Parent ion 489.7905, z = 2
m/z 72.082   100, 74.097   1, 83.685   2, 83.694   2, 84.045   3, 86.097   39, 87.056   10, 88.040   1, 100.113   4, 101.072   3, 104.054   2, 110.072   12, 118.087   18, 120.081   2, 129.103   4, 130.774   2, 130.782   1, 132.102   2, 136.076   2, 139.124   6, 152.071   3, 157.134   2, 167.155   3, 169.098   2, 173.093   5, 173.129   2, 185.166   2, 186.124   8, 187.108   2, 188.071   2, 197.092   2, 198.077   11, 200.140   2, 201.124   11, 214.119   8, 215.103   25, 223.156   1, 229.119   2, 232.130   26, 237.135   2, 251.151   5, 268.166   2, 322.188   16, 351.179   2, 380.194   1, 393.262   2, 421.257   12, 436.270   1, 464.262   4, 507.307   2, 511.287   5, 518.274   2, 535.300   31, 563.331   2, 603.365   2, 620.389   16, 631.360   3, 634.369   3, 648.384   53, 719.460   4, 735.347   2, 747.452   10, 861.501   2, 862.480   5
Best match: ALHVNIVNV 0.99
PTMs: none
Mass error: +0.6 ppm
Share of listed intensity explained: 78%
Bonds covered: 6 of 8
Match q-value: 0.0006
From protein: Transcriptional activator Myb (MYB, P10242)
Residues: 264-272
Observed mass: 977.566 Da
Residues whose order the peaks leave open: A1-H3
Marked peaks: 118.087 y1 | 232.130 y2 | 322.188 b3 | 421.257 b4 | 535.300 b5 | 648.384 b6 | 747.452 b7 | 861.501 b8 | 214.119 y2-H2O | 215.103 y2-NH3 | 518.274 b5-NH3 | 631.360 b6-NH3 | 157.134 a2 | 393.262 a4 | 507.307 a5 | 620.389 a6 | 719.460 a7 | 223.156 internal LH-CO | 237.135 internal HV | 251.151 internal LH | 351.179 internal HVN | 464.262 internal LHVN | 72.082 V immonium | 86.097 L/I immonium | 87.056 N immonium | 110.072 H immonium

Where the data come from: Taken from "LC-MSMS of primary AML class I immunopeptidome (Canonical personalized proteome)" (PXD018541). Organism: Homo sapiens. Recorded for this sample: material: leukemic blasts; clinical group: acute myeloid leukemia; extract: MHC class I peptides. Was there a digestion step? No, the peptides were measured without protease treatment. Spectra from Q Exactive HF.